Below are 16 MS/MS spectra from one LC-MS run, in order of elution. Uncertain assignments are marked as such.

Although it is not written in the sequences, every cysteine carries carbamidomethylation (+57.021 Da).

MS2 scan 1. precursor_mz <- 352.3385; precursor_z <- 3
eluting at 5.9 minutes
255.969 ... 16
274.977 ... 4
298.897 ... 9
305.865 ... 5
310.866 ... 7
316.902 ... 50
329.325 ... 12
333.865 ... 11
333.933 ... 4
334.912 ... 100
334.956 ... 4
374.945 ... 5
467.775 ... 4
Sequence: no reliable match
Observed mass: 1053.994 Da

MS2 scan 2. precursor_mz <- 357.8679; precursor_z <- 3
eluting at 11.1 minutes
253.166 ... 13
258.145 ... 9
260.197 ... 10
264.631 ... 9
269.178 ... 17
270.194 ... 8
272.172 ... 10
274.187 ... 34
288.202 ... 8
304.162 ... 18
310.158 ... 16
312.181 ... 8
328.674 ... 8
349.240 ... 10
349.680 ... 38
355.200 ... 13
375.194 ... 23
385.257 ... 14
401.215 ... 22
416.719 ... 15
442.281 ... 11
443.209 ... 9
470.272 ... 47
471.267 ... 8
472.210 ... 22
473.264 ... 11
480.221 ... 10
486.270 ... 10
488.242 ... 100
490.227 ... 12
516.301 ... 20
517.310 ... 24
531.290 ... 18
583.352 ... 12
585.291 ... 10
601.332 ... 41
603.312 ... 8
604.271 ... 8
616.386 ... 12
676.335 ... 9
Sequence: LRAELNAER - 0.80
Observed mass: 1070.582 Da
Assignments: y2 +ER at 304.162, y3 +A at 375.194, b2 +LR at 270.194, b4 +AE at 470.272, b5 +L at 583.352, y4-NH3 at 472.210, y5-NH3 at 585.291, b2-NH3 at 253.166

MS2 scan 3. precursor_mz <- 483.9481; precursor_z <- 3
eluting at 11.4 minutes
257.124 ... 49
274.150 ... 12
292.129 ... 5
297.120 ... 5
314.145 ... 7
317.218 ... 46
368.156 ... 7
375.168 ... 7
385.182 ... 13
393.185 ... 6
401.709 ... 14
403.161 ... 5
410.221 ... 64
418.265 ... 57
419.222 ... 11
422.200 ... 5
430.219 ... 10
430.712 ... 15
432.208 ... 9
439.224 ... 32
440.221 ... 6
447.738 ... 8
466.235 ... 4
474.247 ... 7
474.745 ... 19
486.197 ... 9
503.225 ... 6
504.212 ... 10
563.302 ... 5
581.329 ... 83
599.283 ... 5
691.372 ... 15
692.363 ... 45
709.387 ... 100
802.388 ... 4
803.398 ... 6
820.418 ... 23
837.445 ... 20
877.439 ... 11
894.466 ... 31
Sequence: unassigned
Observed mass: 1448.822 Da
Seems to contain ions of: AGQQYTLGK (2+), giving b3 at 257.124, y3 at 317.218, b4 at 385.182, y4 at 418.265, y5 at 581.329, y6 at 709.387, y7 at 837.445, y8 at 894.466

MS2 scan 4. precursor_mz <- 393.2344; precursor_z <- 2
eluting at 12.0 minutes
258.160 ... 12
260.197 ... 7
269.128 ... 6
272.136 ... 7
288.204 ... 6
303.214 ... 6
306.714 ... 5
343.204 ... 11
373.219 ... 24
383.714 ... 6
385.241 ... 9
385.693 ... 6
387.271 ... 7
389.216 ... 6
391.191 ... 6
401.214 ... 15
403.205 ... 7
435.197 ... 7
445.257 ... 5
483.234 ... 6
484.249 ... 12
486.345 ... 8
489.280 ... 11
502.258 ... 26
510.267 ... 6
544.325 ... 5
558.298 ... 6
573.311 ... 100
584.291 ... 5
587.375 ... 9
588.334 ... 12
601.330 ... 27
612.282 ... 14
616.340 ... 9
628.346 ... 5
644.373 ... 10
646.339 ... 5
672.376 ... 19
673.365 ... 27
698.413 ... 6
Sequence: LVGINNR - 0.65
Observed mass: 784.454 Da
Assignments: y3 +NNR at 403.205, y5 +GI at 573.311, y6 +V at 672.376, y2-NH3 at 272.136

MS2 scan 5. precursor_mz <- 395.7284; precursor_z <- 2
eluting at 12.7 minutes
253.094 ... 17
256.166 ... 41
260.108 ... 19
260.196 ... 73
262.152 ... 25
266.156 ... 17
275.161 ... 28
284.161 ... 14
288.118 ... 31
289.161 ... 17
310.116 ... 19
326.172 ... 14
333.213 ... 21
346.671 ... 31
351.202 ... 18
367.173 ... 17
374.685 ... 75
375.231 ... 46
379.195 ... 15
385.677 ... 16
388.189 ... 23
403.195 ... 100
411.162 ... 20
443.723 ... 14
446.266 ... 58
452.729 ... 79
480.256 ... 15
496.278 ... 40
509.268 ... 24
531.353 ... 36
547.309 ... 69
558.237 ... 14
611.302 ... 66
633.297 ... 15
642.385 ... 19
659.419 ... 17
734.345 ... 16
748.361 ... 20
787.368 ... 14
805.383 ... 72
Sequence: MQVVSVK - 0.40
Observed mass: 789.442 Da
Assignments: y3 +SVK at 333.213, y5 +VV at 531.353, y6 +Q at 659.419, b2 +MQ at 260.108, y6-NH3 at 642.385

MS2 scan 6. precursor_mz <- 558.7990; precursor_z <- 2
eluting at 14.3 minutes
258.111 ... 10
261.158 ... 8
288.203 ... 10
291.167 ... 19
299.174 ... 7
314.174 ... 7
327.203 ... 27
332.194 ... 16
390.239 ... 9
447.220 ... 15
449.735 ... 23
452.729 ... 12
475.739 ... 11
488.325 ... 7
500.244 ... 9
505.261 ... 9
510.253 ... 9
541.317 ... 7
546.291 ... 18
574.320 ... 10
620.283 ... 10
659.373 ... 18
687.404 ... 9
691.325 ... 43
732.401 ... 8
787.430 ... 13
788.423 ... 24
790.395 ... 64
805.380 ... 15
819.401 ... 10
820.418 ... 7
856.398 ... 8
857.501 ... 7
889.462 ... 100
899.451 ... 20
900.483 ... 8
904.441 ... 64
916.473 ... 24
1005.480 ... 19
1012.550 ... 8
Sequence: TVQEIVDAGGK - 0.99
Chemical formula: C47H81N13O18 | Mass error: +1.1 ppm | Organism: Myxococcus xanthus | Observed mass: 1115.583 Da | Order not fixed by the main ion series: T1-V2, G9-K11
Assignments: y3 +GGK at 261.158, y4 +A at 332.194, y5 +D at 447.220, y6 +V at 546.291, y7 +I at 659.373, y8 +E at 788.423, y9 +Q at 916.473, y9-NH3 at 899.451, y9-H2O 2+ at 449.735

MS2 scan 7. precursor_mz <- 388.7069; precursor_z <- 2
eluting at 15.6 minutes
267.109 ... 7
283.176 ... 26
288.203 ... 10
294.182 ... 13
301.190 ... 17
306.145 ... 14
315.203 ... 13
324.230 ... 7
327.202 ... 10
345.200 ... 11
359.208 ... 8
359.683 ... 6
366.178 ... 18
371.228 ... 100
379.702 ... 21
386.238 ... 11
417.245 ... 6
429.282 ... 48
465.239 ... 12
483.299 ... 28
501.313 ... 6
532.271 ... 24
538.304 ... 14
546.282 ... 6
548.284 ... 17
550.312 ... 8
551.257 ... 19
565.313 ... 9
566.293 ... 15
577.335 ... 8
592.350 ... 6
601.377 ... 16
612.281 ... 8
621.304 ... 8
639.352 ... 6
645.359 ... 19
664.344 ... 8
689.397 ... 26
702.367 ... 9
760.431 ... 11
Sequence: MAQNGKK - 0.30
Observed mass: 775.399 Da
Assignments: y6 at 645.359, y3-NH3 at 315.203, b6-H2O at 612.281, parent-H2O 2+ at 379.702

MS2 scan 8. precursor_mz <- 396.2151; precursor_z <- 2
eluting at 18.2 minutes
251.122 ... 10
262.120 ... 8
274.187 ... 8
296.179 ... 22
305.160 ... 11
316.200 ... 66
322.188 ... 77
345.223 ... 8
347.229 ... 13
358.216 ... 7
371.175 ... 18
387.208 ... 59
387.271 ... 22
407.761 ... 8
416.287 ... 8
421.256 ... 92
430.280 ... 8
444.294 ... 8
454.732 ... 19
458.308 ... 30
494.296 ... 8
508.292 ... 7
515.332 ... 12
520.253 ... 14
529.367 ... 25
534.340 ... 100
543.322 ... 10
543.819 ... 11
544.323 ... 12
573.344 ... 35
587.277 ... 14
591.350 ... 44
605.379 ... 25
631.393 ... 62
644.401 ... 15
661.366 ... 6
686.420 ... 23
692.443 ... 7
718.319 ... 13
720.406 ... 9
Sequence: none found
Observed mass: 790.416 Da

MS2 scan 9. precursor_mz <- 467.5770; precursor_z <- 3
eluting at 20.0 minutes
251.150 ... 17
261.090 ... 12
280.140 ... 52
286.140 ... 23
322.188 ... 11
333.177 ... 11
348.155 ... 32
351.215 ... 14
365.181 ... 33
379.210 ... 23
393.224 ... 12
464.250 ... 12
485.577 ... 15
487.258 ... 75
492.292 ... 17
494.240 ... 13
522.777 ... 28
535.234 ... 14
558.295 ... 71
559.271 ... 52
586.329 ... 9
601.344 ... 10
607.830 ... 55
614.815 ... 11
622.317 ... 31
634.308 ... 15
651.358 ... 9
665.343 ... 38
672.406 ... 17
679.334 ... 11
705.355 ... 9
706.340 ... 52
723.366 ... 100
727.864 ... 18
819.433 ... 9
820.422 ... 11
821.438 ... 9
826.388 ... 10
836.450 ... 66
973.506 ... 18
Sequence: no reliable match
Observed mass: 1399.709 Da

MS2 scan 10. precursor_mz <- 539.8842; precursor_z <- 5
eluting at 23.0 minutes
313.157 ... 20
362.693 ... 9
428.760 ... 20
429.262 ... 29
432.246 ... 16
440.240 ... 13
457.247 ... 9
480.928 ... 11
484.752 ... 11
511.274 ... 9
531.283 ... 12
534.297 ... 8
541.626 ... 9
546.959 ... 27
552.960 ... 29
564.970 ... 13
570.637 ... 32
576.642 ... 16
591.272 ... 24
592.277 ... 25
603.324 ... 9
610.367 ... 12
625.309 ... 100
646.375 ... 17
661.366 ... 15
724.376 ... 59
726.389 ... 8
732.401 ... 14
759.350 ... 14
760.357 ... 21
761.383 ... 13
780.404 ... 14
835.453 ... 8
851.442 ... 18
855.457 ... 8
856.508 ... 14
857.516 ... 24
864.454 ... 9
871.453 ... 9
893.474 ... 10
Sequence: no confident match
Observed mass: 2694.385 Da

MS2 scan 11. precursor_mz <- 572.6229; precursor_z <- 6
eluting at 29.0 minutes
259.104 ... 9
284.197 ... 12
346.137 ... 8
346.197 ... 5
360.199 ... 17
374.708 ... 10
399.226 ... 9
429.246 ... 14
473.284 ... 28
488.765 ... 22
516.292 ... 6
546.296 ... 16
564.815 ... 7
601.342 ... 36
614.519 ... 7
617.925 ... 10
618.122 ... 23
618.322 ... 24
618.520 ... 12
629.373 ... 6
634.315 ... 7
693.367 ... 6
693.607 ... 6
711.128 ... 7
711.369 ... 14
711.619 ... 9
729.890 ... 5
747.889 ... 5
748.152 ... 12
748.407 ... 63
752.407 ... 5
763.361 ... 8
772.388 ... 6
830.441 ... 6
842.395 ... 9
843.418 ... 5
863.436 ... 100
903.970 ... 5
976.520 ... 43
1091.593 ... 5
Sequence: SGNSPFAATAHATKPWFGVQFHPEVVHTPQGK - 0.60
Observed mass: 3429.694 Da
Assignments: y4 at 429.246, y10 at 1091.593, y10 2+ at 546.296, y15 2+ at 830.441, y16 2+ +F at 903.970, b3 +SGN at 259.104, b4 +S at 346.137, y7-H2O at 748.407, y7-H2O 2+ at 374.708, y9-H2O at 976.520, y9-H2O 2+ at 488.765

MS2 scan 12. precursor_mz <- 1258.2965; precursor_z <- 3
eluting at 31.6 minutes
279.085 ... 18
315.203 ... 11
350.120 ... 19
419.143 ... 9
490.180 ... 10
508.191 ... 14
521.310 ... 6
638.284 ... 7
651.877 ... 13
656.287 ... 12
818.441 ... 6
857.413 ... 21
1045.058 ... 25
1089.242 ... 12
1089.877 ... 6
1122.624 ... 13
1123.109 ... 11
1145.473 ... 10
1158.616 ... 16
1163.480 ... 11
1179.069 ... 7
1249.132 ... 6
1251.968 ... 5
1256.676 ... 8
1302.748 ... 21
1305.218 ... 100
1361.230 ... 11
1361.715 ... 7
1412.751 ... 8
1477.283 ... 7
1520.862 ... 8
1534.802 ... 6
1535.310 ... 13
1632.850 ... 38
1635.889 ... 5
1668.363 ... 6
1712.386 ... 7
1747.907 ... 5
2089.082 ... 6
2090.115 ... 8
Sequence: no confident match
Observed mass: 3771.868 Da

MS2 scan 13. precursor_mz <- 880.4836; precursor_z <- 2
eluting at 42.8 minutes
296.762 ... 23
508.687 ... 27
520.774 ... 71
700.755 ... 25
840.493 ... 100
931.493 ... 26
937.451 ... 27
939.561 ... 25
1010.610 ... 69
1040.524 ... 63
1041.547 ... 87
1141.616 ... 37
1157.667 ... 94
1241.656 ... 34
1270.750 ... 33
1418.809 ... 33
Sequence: QDVFLFAVPDVAAVLR - 0.90
Chemical formula: C83H130N20O22 | Mass error: -8.1 ppm | Observed mass: 1758.953 Da | Order not fixed by the main ion series: Q1-F4, F6-A7, P9-R16
Assignments: y8 at 840.493, y9 +V at 939.561, y11 +FA at 1157.667, y12 +L at 1270.750

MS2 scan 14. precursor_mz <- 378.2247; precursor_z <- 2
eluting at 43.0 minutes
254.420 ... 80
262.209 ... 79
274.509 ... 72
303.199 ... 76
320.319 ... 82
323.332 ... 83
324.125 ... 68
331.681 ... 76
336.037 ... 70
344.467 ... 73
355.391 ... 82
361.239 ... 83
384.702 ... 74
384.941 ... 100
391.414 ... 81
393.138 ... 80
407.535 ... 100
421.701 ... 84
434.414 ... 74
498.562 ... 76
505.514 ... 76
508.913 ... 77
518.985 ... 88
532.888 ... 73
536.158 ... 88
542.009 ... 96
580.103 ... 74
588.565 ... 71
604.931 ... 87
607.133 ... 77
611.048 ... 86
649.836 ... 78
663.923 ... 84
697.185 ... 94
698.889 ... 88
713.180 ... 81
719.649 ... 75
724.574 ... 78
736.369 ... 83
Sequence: none found
Observed mass: 754.435 Da

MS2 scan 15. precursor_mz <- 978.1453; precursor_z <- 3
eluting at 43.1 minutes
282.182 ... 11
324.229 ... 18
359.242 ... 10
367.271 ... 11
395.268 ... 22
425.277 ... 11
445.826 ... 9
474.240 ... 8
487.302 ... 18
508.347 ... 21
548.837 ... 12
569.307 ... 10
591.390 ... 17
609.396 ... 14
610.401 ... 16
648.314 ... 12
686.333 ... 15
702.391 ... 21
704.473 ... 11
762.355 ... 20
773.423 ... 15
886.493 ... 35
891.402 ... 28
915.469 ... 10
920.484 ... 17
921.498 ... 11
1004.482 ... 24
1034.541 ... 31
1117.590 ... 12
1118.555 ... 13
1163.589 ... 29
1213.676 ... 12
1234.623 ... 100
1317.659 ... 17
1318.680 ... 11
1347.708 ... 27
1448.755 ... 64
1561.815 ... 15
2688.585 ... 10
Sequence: IVCTLGPASQSQEMLEALLENGMDVAR - 0.60
Observed mass: 2931.414 Da
Assignments: y6 at 648.314, y7 +N at 762.355, y8 +E at 891.402, y9 +L at 1004.482, y12 +EAL at 1317.659, b4 at 474.240, b5-H2O at 569.307
Probably mixed in: IAPLITIAENFASQGAALR (2+), giving b3 at 282.182, y3 at 359.242, b4 at 395.268, y5 at 487.302, b5 at 508.347, b6 at 609.396, y7 at 702.391, y10 at 1034.541, y11 at 1163.589, y12 at 1234.623, y13 at 1347.708, y14 at 1448.755

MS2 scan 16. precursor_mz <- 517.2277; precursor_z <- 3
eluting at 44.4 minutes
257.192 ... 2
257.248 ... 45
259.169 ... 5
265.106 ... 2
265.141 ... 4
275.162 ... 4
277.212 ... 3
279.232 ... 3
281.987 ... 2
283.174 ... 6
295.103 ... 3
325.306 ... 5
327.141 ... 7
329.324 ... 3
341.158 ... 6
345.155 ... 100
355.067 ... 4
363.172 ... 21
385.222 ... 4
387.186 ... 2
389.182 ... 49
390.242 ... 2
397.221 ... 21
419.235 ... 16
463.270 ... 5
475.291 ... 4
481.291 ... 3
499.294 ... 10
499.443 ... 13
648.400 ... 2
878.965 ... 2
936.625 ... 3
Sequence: no peptide assigned
Observed mass: 1548.661 Da

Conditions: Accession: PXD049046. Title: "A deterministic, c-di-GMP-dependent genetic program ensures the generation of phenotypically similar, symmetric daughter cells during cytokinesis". Sample species: Myxococcus xanthus. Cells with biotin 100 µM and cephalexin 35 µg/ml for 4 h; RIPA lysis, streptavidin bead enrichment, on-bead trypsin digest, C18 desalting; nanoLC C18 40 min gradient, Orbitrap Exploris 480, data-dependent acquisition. Sample conditions: material: cells; treatment: biotin 100 µM and cephalexin 35 µg/ml; time: 4 h; medium: 1% CTT liquid medium; extract: streptavidin enrichment of biotinylated proteins, on-bead tryptic digest. Enzymatic digestion was performed using trypsin. Instrument: Orbitrap Exploris 480 (fragmentation by HCD).